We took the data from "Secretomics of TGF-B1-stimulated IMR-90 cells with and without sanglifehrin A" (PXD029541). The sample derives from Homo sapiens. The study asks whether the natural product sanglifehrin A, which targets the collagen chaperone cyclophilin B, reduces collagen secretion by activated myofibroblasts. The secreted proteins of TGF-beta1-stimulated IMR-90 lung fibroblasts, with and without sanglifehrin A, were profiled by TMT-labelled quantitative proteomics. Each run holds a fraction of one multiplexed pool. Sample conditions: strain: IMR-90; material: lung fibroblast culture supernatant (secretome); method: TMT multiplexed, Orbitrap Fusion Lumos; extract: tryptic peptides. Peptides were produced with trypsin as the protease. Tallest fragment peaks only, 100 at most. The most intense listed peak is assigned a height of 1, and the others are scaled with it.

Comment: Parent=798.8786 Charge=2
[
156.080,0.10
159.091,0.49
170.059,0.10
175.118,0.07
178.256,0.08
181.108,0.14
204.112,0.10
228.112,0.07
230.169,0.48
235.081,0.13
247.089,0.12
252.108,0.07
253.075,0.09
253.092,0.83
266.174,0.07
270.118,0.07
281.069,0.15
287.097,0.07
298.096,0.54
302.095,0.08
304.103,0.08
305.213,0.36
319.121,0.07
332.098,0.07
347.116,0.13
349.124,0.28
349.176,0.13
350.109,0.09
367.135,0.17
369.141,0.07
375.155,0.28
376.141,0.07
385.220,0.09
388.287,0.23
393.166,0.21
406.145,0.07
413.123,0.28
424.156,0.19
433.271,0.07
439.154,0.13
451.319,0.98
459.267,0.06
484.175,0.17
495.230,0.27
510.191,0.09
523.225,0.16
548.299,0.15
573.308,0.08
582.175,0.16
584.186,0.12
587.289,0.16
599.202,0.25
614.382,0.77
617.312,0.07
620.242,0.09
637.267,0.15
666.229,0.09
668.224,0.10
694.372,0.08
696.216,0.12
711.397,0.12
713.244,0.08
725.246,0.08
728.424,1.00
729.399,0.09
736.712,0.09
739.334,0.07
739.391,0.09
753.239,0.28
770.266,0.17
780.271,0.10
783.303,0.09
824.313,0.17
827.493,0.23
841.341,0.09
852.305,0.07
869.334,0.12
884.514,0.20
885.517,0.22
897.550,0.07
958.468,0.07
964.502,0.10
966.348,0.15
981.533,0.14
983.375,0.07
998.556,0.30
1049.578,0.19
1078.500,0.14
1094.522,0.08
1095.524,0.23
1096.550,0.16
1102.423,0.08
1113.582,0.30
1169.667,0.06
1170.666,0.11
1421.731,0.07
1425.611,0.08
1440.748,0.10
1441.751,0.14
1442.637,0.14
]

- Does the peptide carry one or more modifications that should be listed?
  Yes, it carries carbamidomethylation on C2 and a TMTpro tag on K10.

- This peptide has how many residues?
  The peptide is 10 residues long.

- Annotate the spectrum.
  451.319 y1 +K[TMTpro], 614.382 y2 +Y, 728.424 y3 +N, 827.493 y4 +V, 884.514 y5 +G, 998.556 y6 +N, 1113.582 y7 +D, 347.116 b2 +WC[Carbamidomethyl], 484.175 b3 +H, 599.202 b4 +D, 713.244 b5 +N, 770.266 b6 +G, 869.334 b7 +V, 983.375 b8 +N, 711.397 y3-17, 981.533 y6-17, 1096.550 y7-17, 617.312 y8-17^2+, 696.216 b5-17, 753.239 b6-17, 852.305 b7-17, 966.348 b8-17, 319.121 a2, 841.341 a7, 287.097 DNG internal, 367.135 HDN internal, 413.123 C[Carbamidomethyl]HD internal, 424.156 HDNG internal, 159.091 Imm-W, 305.213 whole tag, 885.517 y5 13C

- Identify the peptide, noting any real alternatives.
  WC[Carbamidomethyl]HDNGVNYK[TMTpro]
Estimated probability: 0.99